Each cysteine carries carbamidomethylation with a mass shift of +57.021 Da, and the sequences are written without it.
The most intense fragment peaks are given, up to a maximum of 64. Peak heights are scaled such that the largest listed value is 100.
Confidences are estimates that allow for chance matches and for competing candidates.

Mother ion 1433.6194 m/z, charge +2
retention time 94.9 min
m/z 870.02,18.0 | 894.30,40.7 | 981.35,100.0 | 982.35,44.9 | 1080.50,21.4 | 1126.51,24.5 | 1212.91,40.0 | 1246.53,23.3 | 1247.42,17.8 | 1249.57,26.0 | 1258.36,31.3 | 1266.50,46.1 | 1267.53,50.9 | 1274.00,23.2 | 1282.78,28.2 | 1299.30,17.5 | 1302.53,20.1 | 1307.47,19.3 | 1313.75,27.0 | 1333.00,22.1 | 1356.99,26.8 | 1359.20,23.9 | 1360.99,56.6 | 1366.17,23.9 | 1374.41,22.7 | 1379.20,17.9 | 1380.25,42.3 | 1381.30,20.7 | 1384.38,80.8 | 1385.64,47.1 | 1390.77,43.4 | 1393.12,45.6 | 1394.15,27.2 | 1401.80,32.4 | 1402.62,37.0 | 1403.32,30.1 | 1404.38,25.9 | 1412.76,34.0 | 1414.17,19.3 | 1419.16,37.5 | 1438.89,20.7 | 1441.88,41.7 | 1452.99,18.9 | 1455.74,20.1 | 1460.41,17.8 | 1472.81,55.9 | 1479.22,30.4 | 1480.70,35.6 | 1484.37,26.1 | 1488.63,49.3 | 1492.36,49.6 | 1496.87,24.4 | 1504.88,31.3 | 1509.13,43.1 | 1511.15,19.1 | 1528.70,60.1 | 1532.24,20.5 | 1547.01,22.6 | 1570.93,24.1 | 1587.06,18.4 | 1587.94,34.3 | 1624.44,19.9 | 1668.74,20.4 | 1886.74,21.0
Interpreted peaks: 981.35 is y8, 1384.38 is y23 2+, 1528.70 is y12, 1266.50 is y10, 982.35 is y8 iso1, 894.30 is y7, 1249.57 is y10-NH3, 1246.53 is y20 2+, 1080.50 is y9
What it could be:
1. VGFAPSSWIDDYFDWVSPQSSCCR, fairly confident, 90%
Modifications: only the fixed ones | Chemical formula: C128H176N32O40S2 | Calculated monoisotopic mass: 2865.2163 Da | Intensity explained: 21% | Protein: NPC intracellular cholesterol transporter 1 (Npc1, O35604) | Location: 935-958 | Protein's organism: Mus musculus | Precursor neutral mass: 2865.224 Da

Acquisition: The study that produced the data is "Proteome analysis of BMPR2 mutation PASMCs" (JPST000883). The sample analysed here came from Mus musculus. Conditions of this sample: material: pulmonary artery smooth muscle cells; treatment: hypoxia. The digesting enzyme was trypsin. Acquisition was done on Orbitrap Fusion ETD. Expect fragment mass errors of up to 0.5 m/z.